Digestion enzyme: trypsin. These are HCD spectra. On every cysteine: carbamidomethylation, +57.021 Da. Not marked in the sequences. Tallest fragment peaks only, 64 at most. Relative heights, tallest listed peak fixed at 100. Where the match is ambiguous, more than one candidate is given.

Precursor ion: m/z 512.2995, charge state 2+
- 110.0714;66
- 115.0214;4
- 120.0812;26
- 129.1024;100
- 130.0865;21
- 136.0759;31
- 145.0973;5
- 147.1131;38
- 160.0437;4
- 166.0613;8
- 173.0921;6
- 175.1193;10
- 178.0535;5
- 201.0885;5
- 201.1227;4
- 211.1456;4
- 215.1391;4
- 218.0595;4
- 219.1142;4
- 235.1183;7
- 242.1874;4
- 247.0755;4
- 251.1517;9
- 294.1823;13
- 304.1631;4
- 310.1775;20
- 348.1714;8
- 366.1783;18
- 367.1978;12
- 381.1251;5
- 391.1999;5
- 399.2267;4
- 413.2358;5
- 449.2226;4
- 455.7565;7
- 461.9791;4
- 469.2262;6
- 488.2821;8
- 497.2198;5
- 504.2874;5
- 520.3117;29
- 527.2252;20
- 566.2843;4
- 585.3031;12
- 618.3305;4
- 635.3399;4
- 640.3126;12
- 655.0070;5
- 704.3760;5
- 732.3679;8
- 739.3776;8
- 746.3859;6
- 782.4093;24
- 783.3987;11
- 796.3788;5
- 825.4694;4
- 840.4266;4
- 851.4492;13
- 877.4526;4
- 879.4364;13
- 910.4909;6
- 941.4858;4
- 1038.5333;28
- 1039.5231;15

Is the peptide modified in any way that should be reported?
Modifications to report: none.

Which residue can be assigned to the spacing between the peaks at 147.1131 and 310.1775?
The gap comes to 163.0644. The residue that fits is tyrosine (Y), residue mass 163.0633.

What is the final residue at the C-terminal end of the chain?
Residue: lysine (K).

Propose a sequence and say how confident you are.
IKFDPLYK (confidence 99%)

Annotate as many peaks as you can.
* 147.1131 = y1
* 310.1775 = y2
* 520.3117 = y4
* 635.3399 = y5
* 782.4093 = y6
* 910.4909 = y7
* 455.7565 = y7²⁺
* 242.1874 = b2
* 504.2874 = b4
* 129.1024 = y1-H2O
* 130.0865 = y1-NH3
* 391.1999 = internal KFD
* 120.0812 = imm F
* 136.0759 = imm Y
Probably co-isolated: MDIHPTTVICGYK (3+, m/z 512.25): b2 247.0755, y3 367.1978, b4 497.2198, y4 527.2252, y5 640.3126, y6 739.3776, y7 840.4266, y9 1038.5333